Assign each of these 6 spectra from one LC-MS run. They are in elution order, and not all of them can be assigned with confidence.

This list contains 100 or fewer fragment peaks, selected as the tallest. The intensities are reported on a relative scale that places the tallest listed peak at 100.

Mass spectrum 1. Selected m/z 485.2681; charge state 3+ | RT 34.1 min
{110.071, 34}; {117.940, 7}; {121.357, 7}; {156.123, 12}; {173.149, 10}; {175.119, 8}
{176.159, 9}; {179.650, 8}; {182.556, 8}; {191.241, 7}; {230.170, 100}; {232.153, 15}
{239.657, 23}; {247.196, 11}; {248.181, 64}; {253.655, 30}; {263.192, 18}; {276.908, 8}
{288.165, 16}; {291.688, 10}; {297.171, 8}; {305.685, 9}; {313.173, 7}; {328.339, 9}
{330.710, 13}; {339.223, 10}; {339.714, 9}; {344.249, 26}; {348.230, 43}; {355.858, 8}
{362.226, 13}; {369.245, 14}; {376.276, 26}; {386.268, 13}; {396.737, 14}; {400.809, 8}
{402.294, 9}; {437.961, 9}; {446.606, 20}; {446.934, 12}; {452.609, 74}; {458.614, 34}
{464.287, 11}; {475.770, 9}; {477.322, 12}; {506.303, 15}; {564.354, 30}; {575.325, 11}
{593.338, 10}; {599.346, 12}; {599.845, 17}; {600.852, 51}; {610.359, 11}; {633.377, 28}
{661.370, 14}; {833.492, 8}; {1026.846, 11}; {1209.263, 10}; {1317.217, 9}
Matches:
1. (+229.16)-RHSLS(+79.97)STK(+229.16) - very strong, 99%
Molecular formula: C53[13C]8H107N16[15N]2O20P
Neutral mass: 1452.782 Da
Marked peaks:
376.276,y1 +K(+229.16)
477.322,y2 +T
564.354,y3 +S
386.268,b1 +(+229.16)-R
610.359,b3 +HS
305.685,b3^2+
362.226,b4^2+ +L
633.377,y4-98
833.492,y6-98
506.303,b2-17
253.655,b2-17^2+
593.338,b3-17
297.171,b3-17^2+
396.737,b5-98^2+
452.609,parent-98^3+
110.071,imm H
230.170,tag ion

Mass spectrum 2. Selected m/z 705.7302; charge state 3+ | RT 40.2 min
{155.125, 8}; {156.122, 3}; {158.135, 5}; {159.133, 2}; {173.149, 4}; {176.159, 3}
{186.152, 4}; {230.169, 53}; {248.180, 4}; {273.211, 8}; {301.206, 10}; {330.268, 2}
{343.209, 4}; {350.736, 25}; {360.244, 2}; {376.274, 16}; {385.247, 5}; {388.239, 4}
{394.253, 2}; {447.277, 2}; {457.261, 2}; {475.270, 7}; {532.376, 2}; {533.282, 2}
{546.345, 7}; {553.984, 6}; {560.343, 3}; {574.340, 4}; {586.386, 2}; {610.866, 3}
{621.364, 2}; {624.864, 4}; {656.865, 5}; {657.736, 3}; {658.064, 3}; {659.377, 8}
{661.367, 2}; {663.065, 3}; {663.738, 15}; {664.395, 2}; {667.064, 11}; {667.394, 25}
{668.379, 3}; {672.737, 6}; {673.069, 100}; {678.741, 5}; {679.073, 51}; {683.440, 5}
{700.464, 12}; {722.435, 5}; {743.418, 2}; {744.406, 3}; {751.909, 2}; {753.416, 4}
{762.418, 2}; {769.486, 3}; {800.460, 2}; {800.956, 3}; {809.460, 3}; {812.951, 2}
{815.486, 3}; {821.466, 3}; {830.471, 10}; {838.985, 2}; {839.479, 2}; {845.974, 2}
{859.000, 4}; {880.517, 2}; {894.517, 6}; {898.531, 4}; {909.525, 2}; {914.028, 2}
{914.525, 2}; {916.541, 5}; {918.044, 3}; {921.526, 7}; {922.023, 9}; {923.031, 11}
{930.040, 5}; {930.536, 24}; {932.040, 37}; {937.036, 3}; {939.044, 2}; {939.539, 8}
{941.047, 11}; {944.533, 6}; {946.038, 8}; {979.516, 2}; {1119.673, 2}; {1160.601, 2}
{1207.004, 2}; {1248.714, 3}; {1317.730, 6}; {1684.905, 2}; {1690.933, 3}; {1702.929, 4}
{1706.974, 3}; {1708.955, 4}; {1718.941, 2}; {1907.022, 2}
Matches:
1. (+229.16)-ASSVSTK(+229.16)ES(+79.97)PARK(+229.16) - very strong, 99%
Molecular formula: C79[13C]12H159N21[15N]3O30P
Neutral mass: 2114.169 Da
Marked peaks:
376.274,y1 +K(+229.16)
532.376,y2 +R
700.464,y4 +PA
350.736,y4^2+
301.206,b1 +(+229.16)-A
388.239,b2 +S
475.270,b3 +S
574.340,b4 +V
661.367,b5 +S
762.418,b6 +T
1119.673,b7 +K(+229.16)
560.343,b7^2+
1248.714,b8 +E
624.864,b8^2+
586.386,y3-17
683.440,y4-17
769.486,y5-98
385.247,y5-98^2+
898.531,y6-98
668.379,y7-18^2+
722.435,y9-98^2+
815.486,y11-98^2+
859.000,y12-98^2+
457.261,b3-18
744.406,b6-18
1317.730,b9-98
659.377,b9-98^2+
743.418,b11-98^2+
821.466,b12-98^2+
273.211,a1
360.244,a2
447.277,a3
546.345,a4
673.069,parent-98^3+
230.169,tag ion

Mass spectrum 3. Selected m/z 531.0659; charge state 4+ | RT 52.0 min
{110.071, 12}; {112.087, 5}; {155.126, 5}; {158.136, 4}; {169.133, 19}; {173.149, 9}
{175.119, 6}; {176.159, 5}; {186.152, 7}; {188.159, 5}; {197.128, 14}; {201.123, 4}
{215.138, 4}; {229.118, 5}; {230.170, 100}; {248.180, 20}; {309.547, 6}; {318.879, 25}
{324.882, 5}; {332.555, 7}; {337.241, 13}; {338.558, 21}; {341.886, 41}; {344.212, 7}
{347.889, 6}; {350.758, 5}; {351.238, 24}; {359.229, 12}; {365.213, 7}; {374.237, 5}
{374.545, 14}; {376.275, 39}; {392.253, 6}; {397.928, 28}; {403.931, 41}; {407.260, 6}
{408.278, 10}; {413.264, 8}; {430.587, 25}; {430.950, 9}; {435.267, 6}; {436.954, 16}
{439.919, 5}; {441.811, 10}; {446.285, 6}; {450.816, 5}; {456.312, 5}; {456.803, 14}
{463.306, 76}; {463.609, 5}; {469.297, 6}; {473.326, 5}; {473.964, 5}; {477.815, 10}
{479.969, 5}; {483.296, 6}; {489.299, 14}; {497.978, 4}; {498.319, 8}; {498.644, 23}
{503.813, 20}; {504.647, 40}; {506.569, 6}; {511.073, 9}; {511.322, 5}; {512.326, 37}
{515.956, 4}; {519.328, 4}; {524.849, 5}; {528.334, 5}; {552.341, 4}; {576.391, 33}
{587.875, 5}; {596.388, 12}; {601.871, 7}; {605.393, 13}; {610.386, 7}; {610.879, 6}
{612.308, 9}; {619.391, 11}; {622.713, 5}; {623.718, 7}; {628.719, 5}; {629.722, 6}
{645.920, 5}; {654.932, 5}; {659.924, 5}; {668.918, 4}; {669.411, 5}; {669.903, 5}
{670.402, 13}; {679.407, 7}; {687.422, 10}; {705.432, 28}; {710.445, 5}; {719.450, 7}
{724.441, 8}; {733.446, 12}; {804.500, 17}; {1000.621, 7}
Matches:
1. (+229.16)-NK(+229.16)PRS(+79.97)PVVELSK(+229.16) - very strong, 99%
Molecular formula: C83[13C]12H165N21[15N]3O27P
Neutral mass: 2120.234 Da
Marked peaks:
376.275,y1 +K(+229.16)
463.306,y2 +S
576.391,y3 +L
705.432,y4 +E
804.500,y5 +V
1000.621,y7 +PV
344.212,b1 +(+229.16)-N
351.238,b2^2+ +K(+229.16)
477.815,b4^2+ +PR
318.879,b4^3+
374.545,b5^3+ +S(+79.97)
439.919,b7^3+ +PV
515.956,b9^3+ +VE
687.422,y4-18
469.297,b4-17^2+
512.326,b5-98^2+
610.386,b7-98^2+
659.924,b8-98^2+
724.441,b9-98^2+
506.569,parent-98^4+
112.087,imm R-17
230.170,tag ion

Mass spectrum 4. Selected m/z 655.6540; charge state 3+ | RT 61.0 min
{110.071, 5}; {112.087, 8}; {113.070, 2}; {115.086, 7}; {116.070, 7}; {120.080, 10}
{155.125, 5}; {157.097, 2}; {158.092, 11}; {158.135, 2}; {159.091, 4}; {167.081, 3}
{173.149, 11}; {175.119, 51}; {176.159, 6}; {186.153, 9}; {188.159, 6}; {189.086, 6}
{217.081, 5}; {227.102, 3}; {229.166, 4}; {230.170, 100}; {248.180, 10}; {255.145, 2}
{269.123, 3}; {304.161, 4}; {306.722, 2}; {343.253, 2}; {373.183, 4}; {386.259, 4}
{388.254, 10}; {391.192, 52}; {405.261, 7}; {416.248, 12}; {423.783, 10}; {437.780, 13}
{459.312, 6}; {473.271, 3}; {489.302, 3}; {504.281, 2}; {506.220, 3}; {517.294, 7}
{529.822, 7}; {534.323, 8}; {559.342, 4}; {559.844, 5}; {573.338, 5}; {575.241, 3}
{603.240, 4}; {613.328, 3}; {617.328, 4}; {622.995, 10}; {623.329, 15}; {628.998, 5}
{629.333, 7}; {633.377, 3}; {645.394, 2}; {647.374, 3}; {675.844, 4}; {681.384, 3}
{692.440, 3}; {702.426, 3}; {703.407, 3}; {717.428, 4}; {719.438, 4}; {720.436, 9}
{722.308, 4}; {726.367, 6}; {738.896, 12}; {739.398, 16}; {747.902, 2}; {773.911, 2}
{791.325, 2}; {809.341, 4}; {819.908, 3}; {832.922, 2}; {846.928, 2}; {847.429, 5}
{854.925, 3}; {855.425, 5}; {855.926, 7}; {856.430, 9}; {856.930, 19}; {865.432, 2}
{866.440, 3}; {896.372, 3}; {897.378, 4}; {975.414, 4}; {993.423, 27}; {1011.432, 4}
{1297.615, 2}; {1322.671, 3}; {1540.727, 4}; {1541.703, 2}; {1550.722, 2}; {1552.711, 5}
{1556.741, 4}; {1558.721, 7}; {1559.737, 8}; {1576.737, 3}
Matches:
1. (+229.16)-WTK(+229.16)PSSFS(+79.97)DSER - very strong, 98%
Molecular formula: C78[13C]8H132N19[15N]2O29P
Neutral mass: 1963.940 Da
Marked peaks:
175.119,y1 +R
304.161,y2 +E
391.192,y3 +S
506.220,y4 +D
416.248,b1 +(+229.16)-W
517.294,b2 +T
437.780,b3^2+ +K(+229.16)
529.822,b5^2+ +PS
573.338,b6^2+ +S
158.092,y1-17
373.183,y3-18
575.241,y5-98
722.308,y6-98
809.341,y7-98
896.372,y8-98
993.423,y9-98
675.844,y10-98^2+
726.367,y11-98^2+
681.384,b8-98^2+
1556.741,b9-18
738.896,b9-98^2+
846.928,b11-98^2+
388.254,a1
489.302,a2
622.995,parent-98^3+
112.087,imm R-17
120.080,imm F
159.091,imm W
230.170,tag ion
623.329,parent-98^3+ M+1
739.398,b9-98^2+ M+1

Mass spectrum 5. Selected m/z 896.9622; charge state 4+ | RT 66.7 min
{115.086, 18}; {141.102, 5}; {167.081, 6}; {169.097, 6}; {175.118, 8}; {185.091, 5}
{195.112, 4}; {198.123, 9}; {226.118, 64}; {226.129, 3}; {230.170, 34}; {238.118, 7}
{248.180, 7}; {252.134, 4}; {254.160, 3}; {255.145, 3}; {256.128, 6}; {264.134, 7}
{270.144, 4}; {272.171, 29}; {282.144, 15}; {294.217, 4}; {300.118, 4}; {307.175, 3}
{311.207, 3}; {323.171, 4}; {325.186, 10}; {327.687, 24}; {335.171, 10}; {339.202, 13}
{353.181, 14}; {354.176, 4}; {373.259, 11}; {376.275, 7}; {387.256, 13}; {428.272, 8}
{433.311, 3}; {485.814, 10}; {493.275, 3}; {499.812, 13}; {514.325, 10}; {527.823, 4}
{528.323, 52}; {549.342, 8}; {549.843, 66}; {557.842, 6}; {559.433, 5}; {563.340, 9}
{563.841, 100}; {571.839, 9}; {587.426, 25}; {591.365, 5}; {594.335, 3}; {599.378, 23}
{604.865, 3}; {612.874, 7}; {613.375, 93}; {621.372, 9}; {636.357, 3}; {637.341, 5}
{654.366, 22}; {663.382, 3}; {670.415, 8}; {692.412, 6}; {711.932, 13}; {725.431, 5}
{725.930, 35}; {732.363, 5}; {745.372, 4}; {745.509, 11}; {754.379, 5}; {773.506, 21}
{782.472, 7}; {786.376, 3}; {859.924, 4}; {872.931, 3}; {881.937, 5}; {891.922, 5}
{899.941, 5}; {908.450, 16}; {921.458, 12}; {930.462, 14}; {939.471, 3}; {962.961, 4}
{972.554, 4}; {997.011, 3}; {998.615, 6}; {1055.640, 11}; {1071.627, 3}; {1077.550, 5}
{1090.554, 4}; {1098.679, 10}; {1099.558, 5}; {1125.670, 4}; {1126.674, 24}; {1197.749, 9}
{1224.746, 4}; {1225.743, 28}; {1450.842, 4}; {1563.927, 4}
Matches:
1. (+229.16)-K(+229.16)WPQGAVPQLPPSAPATSEM(+15.99)TTT(+79.97)PERPR - weak, 60%
2. (+229.16)-K(+229.16)WPQGAVPQLPPSAPATSEM(+15.99)T(+79.97)TTPERPR - very weak, 10%
3. (+229.16)-K(+229.16)WPQGAVPQLPPSAPATSEM(+15.99)TT(+79.97)TPERPR - very weak, 10%
4. (+229.16)-K(+229.16)WPQGAVPQLPPSAPATS(+79.97)EM(+15.99)TTTPERPR - very weak, 5%
The doubt is over which residue is modified.
Neutral mass: 3583.820 Da
Marked peaks under the best match:
175.118,y1 +R
272.171,y2 +P
428.272,y3 +R
654.366,y5 +PE
327.687,y5^2+
587.426,b1 +(+229.16)-K(+229.16)
294.217,b1^2+
773.506,b2 +W
387.256,b2^2+
998.615,b4 +PQ
499.812,b4^2+
1055.640,b5 +G
528.323,b5^2+
1126.674,b6 +A
563.841,b6^2+
1225.743,b7 +V
613.375,b7^2+
1450.842,b9 +PQ
725.930,b9^2+
1563.927,b10 +L
782.472,b10^2+
254.160,y2-18
255.145,y2-17
636.357,y5-18
637.341,y5-17
786.376,y14-98^2+
604.865,b7-17^2+
559.433,a1
745.509,a2
1098.679,a6
1197.749,a7
141.102,int(AP-28)
167.081,int(PS-18)
169.097,int(AP)
185.091,int(PS)
195.112,int(PP)
198.123,int(PQ-28)
226.118,int(PQ)
238.118,int(PSA-18)
252.134,int(PAT-18)
256.128,int(PSA)
264.134,int(PPS-18)
270.144,int(PAT)
282.144,int(PPS)
325.186,int(VPQ)
339.202,int(PQL)
353.181,int(PPSA)
354.176,int(PQGA)
230.170,tag ion

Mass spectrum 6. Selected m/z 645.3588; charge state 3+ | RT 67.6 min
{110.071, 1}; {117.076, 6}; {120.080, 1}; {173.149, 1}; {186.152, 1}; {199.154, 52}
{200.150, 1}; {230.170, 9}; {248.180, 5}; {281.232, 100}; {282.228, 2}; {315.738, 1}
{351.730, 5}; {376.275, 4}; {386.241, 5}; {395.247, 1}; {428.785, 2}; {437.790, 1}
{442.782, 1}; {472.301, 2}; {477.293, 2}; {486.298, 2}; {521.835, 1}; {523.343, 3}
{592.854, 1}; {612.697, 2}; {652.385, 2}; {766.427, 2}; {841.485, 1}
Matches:
1. (+229.16)-K(+229.16)DS(+79.97)LSVNEFK(+229.16) - moderate, 80%
2. (+229.16)-K(+229.16)DSLS(+79.97)VNEFK(+229.16) - very weak, 5%
The doubt is over which residue is modified.
Neutral mass: 1933.055 Da
Marked peaks under the best match:
376.275,y1 +K(+229.16)
523.343,y2 +F
652.385,y3 +E
766.427,y4 +N
351.730,b2^2+ +(+229.16)-K(+229.16)D
386.241,b3-98^2+
442.782,b4-98^2+
486.298,b5-98^2+
592.854,b7-98^2+
612.697,parent-98^3+
120.080,imm F
230.170,tag ion

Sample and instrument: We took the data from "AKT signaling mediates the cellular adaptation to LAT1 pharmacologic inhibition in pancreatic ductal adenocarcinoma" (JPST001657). Sample source (organism): Homo sapiens. The digestion used trypsin. The instrument was Q Exactive.